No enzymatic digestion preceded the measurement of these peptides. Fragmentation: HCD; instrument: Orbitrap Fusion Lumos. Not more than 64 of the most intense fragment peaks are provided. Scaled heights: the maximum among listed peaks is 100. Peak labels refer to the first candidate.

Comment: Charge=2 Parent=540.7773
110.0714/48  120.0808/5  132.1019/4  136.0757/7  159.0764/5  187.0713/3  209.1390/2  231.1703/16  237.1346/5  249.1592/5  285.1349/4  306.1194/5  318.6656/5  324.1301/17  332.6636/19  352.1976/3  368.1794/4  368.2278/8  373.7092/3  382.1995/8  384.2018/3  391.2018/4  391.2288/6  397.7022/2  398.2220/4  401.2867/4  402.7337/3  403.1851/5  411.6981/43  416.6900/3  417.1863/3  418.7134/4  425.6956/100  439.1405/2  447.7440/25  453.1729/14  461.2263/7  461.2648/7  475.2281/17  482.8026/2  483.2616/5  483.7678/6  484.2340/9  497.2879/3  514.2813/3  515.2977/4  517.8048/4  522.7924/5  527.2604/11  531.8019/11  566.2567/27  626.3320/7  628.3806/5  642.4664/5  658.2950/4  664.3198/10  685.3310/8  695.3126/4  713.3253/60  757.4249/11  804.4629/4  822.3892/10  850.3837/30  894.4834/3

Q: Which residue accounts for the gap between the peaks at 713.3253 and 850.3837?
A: The two peaks differ by 137.0584; this matches histidine (H), residue mass 137.0589.

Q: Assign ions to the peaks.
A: 425.6956: b7^2 | 713.3253: b6 | 110.0714: imm. H | 850.3837: b7 | 566.2567: b5 | 447.7440: y7^2 | 475.2281: b8^2 | 324.1301: b3 | 231.1703: y2 | 453.1729: b4 | 527.2604: internal HELF | 757.4249: y6 | 822.3892: a7 | 685.3310: a6 | 368.2278: y3 | 628.3806: y5 | 159.0764: a2 | 120.0808: imm. F | 306.1194: b3-18 | 237.1346: internal HV | 483.2616: y8^2 | 515.2977: y4 | 132.1019: y1 | 695.3126: b6-18 | 285.1349: internal FH | 416.6900: b7-18^2 | 894.4834: y7 | 497.2879: y4-18 | 187.0713: b2 | 384.2018: internal FHV | 209.1390: internal HV-28

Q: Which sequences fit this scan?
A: DAHELFHVI
Conf.: very strong, 99%

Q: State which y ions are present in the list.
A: y1, y2, y3, y4, y5, y6, y7 and y8.

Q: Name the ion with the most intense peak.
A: m/z 425.6956 is assigned as b7^2, that is, the first 7 residues (DAHELFH), charge 2+.

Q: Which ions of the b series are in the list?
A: b2, b3, b4, b5, b6, b7 and b8.

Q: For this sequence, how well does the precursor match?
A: Calc. m/z 540.7773, error 0.0 ppm.